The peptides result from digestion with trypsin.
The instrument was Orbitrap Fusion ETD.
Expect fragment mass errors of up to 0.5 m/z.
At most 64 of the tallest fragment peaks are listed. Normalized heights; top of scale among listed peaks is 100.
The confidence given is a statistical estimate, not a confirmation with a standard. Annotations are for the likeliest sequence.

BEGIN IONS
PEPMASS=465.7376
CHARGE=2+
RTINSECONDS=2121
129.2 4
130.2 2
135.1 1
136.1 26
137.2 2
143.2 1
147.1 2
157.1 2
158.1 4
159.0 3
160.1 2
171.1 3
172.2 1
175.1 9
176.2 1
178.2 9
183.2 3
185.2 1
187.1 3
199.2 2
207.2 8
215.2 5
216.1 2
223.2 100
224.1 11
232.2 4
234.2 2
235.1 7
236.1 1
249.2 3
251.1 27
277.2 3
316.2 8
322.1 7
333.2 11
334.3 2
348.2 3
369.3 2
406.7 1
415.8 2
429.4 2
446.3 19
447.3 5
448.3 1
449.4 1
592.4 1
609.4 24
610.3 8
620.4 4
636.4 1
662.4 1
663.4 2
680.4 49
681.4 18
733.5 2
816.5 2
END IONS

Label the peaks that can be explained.
175.1 (y_1 +R), 232.2 (y_2 +G), 333.2 (y_3 +T), 446.3 (y_4 +L), 609.4 (y_5 +Y), 680.4 (y_6 +A), 251.1 (b_2 +SY), 322.1 (b_3 +A), 157.1 (y_1-H2O), 158.1 (y_1-NH3), 316.2 (y_3-NH3), 223.2 (a_2), 136.1 (immonium Y), 447.3 (y_4 isotope), 610.3 (y_5 isotope), 681.4 (y_6 isotope)

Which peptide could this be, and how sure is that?
1. SYAYLTGR, confident

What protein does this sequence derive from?
Uncharacterized protein (UN65_10190, A0AAI8CIJ8, Flavobacterium columnare), residues 1734 to 1741; the same sequence is also encoded elsewhere (other genes: 1).

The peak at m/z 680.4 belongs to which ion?
m/z 680.4 is labelled y_6, which refers to the last 6 residues (AYLTGR), charge 1+.